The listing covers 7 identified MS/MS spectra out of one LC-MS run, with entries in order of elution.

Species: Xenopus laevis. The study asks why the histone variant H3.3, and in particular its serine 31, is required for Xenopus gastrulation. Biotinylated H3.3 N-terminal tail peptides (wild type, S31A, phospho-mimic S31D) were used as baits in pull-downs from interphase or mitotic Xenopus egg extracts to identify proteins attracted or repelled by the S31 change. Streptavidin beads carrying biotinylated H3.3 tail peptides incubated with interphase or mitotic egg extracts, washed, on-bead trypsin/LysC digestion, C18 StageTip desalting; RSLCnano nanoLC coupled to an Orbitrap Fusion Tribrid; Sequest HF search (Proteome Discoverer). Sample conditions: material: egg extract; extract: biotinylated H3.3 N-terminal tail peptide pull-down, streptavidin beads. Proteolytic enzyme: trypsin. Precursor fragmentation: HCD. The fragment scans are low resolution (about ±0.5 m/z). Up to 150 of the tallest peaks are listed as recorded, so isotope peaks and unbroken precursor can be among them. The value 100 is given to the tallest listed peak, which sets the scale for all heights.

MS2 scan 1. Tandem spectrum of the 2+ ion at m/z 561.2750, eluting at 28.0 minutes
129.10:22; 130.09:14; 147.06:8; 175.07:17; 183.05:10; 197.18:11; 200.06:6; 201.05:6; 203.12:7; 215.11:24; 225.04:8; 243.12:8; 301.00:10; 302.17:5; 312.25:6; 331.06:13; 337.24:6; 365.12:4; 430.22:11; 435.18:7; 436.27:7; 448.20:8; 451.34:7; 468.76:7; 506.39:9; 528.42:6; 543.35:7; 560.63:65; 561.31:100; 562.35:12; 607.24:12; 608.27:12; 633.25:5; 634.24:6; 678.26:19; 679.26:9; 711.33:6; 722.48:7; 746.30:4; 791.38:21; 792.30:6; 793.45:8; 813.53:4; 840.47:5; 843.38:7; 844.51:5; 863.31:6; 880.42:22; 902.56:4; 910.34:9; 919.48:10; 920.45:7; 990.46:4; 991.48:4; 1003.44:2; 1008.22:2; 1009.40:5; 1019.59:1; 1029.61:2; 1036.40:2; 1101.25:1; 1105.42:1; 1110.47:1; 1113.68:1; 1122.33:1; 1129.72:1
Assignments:
mz,ion
506.39,y(4)
607.24,y(5) +T
678.26,y(6) +A
791.38,y(7) +L
919.48,y(8) +Q
990.46,y(9) +A
203.12,b(2) +MA
331.06,b(3) +Q
175.07,y(1) or a(2)
679.26,y(6) isotope
792.30,y(7) isotope
920.45,y(8) isotope
Top candidate: MAQLATEMAR [almost certain]
Mods: none; Precursor neutral mass: 1120.535 Da

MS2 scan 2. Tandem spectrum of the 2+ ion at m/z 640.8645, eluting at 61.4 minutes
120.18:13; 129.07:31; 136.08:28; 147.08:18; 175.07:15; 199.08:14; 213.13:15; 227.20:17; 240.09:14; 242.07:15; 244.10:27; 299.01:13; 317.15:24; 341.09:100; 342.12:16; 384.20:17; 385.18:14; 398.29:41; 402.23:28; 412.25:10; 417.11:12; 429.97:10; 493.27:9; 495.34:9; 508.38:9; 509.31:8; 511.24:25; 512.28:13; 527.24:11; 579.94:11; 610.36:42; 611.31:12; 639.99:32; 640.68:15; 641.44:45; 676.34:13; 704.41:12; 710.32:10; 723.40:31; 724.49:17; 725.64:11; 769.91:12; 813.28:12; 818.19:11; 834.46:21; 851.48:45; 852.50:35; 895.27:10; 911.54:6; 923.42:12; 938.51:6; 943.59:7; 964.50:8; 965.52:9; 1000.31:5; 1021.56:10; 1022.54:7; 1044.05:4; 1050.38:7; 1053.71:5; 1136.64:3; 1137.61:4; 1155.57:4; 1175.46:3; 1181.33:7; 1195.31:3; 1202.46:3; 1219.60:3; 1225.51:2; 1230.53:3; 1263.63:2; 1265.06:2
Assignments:
mz,ion
147.08,y(1) +K
244.10,y(2) +P
341.09,y(3) +P
398.29,y(4) +G
511.24,y(5) +L
610.36,y(6) +V
723.40,y(7) +L
851.48,y(8) +Q
964.50,y(9) +I
1021.56,y(10) +G
1136.64,y(11) +D
317.15,b(4)
129.07,y(1)-H2O
493.27,y(5)-H2O
834.46,y(8)-NH3
242.07,b(3)-H2O
299.01,b(4)-H2O
412.25,b(5)-H2O
923.42,b(10)-NH3
402.23,a(5)
611.31,y(6) isotope
724.49,y(7) isotope
1022.54,y(10) isotope
Top candidate: GSDGIQLVLGPPK [almost certain]
Mods: none; Precursor neutral mass: 1279.714 Da

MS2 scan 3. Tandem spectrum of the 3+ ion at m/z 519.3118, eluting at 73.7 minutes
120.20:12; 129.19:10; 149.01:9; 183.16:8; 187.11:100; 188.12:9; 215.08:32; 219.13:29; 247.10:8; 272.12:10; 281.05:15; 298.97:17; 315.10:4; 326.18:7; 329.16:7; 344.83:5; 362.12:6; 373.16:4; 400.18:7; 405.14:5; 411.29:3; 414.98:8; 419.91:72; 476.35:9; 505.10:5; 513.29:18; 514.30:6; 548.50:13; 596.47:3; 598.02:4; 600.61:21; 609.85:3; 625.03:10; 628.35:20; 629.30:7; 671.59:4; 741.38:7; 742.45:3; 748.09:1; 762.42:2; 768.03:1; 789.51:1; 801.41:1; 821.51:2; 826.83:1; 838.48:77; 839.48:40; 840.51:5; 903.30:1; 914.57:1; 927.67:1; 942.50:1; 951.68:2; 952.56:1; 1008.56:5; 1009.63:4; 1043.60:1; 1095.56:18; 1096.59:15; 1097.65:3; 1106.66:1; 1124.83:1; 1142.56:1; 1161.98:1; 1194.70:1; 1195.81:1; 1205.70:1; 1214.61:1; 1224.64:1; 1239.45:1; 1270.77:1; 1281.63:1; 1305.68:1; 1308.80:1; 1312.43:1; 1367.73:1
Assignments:
mz,ion
272.12,y(2) +PR
400.18,y(3) +K
513.29,y(4) +I
628.35,y(5) +D
741.38,y(6) +I
838.48,y(7) +P
419.91,y(7)++
951.68,y(8) +L
476.35,y(8)++
1008.56,y(9) +G
505.10,y(9)++
1095.56,y(10) +S
548.50,y(10)++
1194.70,y(11) +V
598.02,y(11)++
671.59,y(12)++ +F
215.08,b(2) +TL
362.12,b(3) +F
821.51,y(7)-NH3
187.11,a(2)
120.20,imm. F
514.30,y(4) isotope
629.30,y(5) isotope
742.45,y(6) isotope
839.48,y(7) isotope
952.56,y(8) isotope
1096.59,y(10) isotope
1195.81,y(11) isotope
Top candidate: TLFVSGLPIDIKPR [highly likely] or TLFVSGLPLDIKPR [less likely]
I/L variants: identical fragment masses.
Mods: none; Precursor neutral mass: 1554.914 Da

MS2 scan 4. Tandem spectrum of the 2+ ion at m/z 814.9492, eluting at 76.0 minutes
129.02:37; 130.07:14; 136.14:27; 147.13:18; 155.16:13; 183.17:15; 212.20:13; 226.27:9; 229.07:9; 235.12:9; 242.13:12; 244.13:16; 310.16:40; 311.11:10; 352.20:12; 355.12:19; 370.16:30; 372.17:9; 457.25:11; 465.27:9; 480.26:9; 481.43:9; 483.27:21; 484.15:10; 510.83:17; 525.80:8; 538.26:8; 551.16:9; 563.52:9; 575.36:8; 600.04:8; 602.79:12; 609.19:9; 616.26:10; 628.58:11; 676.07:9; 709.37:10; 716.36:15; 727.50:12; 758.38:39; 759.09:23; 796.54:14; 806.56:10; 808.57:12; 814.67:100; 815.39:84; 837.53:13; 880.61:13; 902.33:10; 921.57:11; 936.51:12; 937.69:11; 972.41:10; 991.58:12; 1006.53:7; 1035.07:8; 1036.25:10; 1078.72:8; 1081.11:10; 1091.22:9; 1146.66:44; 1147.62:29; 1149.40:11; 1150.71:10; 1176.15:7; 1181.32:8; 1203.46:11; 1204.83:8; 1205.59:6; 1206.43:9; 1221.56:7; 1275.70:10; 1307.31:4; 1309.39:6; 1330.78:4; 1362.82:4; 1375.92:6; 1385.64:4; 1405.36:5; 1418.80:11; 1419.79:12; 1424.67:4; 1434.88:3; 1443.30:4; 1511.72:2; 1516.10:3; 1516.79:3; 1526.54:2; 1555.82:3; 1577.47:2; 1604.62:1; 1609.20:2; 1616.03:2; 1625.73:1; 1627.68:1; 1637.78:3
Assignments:
mz,ion
147.13,y(1) +K
310.16,y(2) +Y
480.26,y(4) +AV
609.19,y(5) +E
936.51,y(8) +EVV
1146.66,y(10) +PL
1418.80,y(13) +GSQ
758.38,y(14)++ +P
355.12,b(4)
483.27,b(5) +Q
921.57,b(9)
129.02,y(1)-H2O
465.27,b(5)-H2O
183.17,a(2)
136.14,imm. Y
1147.62,y(10) isotope
1419.79,y(13) isotope
Top candidate: LPGSQPLEVVEAVYK [almost certain]
Mods: none; Precursor neutral mass: 1627.884 Da

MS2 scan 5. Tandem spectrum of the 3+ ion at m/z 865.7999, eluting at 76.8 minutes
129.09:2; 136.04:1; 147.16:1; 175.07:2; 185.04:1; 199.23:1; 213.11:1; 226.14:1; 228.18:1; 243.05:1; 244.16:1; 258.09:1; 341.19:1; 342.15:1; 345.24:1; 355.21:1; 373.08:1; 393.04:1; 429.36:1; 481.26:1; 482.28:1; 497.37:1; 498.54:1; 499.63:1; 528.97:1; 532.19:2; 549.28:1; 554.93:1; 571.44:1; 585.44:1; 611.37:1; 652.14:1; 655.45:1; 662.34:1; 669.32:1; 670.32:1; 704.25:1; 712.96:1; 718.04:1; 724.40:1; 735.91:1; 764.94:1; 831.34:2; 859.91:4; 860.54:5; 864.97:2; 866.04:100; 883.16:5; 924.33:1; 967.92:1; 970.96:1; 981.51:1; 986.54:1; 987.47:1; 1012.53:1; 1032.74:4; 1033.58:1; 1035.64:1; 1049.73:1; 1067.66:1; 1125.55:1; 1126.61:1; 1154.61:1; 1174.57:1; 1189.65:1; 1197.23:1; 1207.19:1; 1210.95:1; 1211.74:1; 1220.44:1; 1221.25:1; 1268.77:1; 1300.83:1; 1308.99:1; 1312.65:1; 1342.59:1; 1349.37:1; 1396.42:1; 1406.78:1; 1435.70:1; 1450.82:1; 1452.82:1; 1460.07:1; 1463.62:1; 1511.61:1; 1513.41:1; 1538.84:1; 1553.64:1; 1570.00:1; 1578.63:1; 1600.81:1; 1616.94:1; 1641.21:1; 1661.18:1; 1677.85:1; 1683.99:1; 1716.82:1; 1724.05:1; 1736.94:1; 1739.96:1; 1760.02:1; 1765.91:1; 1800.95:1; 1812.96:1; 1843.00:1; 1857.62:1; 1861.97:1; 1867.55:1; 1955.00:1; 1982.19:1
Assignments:
mz,ion
175.07,y(1) +R
498.54,y(4) +PLL
611.37,y(5) +I
883.16,y(15)++
1032.74,y(18)++ +ALD
1220.44,y(21)++ +MED
532.19,b(4)
831.34,b(7) +ALD
554.93,b(9)++ +NY
662.34,b(17)+++
1049.73,b(18)++ +I
481.26,y(4)-NH3
1189.65,b(10)-H2O
129.09,a(1)
859.91,p-H2O+++
136.04,imm. Y
Top candidate: RMEDALDNYVIRGVTHNIPLLR [highly likely]
Mods: none; Precursor neutral mass: 2594.378 Da

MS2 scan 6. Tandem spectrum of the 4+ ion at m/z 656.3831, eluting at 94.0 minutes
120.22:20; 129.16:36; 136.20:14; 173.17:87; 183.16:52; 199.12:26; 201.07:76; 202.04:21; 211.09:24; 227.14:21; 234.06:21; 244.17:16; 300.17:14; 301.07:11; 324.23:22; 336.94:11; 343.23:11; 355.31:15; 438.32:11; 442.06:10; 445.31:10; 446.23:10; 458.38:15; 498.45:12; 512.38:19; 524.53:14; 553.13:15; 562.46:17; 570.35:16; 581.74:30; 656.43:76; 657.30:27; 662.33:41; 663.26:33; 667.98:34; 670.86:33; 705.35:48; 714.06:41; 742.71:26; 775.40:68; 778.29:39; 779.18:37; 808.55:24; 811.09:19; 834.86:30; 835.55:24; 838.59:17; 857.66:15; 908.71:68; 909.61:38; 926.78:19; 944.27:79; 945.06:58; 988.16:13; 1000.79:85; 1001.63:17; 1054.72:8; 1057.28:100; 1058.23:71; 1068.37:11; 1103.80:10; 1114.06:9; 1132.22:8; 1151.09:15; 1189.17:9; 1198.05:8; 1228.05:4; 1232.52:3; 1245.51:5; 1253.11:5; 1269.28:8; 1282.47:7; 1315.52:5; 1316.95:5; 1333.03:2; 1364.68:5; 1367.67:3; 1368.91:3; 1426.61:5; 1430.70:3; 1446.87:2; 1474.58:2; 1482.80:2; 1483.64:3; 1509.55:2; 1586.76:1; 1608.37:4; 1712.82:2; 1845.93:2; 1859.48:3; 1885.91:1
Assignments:
mz,ion
670.86,y(12)++
778.29,y(14)++ +SK
834.86,y(15)++ +I
908.71,y(16)++ +F
944.27,y(17)++ +A
1000.79,y(18)++ +L
1057.28,y(19)++ +L
705.35,y(19)+++
1114.06,y(20)++ +I
775.40,y(21)+++ +P
808.55,y(22)+++ +V
201.07,b(2) +SL
300.17,b(3) +V
199.12,b(4)++ +P
1189.17,b(22)++
183.16,b(2)-H2O
173.17,a(2)
120.22,imm. F
Top candidate: SLVPILLAFISKPNRVLENNASAR [highly likely]
Mods: none; Precursor neutral mass: 2621.503 Da

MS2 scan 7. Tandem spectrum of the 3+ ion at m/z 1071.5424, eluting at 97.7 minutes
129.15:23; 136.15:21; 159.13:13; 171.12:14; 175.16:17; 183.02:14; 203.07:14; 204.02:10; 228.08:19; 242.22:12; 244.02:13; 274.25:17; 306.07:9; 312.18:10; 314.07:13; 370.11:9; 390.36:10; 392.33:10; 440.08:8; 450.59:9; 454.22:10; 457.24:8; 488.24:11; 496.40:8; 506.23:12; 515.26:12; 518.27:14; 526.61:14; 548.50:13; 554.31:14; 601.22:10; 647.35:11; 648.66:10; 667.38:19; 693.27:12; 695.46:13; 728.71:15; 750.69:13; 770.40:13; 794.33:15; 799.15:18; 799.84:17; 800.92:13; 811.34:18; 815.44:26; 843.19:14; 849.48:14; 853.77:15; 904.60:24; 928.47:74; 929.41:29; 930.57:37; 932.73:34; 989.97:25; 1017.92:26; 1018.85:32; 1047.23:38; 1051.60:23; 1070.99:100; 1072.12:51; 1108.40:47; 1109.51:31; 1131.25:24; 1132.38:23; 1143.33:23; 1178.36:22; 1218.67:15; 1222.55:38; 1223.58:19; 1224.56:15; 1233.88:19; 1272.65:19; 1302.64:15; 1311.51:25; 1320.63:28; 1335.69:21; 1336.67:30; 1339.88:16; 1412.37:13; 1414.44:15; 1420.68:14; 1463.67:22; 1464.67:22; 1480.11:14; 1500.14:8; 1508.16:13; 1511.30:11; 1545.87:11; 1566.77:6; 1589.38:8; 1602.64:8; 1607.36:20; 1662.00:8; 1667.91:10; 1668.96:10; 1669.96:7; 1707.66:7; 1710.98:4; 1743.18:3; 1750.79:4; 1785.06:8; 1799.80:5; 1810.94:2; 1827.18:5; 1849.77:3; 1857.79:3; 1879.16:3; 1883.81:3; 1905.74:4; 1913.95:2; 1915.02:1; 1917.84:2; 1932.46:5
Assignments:
mz,ion
175.16,y(1) +R
274.25,y(2) +V
518.27,y(4) +MI
647.35,y(5) +E
1051.60,y(8) +QLY
1108.40,y(9) +G
1222.55,y(10) +N
1335.69,y(11) +L
1463.67,y(12) +Q
1667.91,y(14) +GF
1143.33,y(21)++
989.97,y(27)+++
815.44,b(8)
928.47,b(9) +L
1545.87,b(16)
1602.64,b(17) +G
370.11,y(3)-NH3
228.08,b(3)-H2O
554.31,b(6)-H2O
930.57,b(19)-H2O++
1272.65,a(13)
136.15,imm. Y
929.41,b(9) isotope
1109.51,y(9) isotope
1223.58,y(10) isotope
1464.67,y(12) isotope
1668.96,y(14) isotope
Top candidate: SGTIGRNELPGAFSSAGFQLNGQLYEMIVR [highly likely]
Mods: none; Precursor neutral mass: 3211.605 Da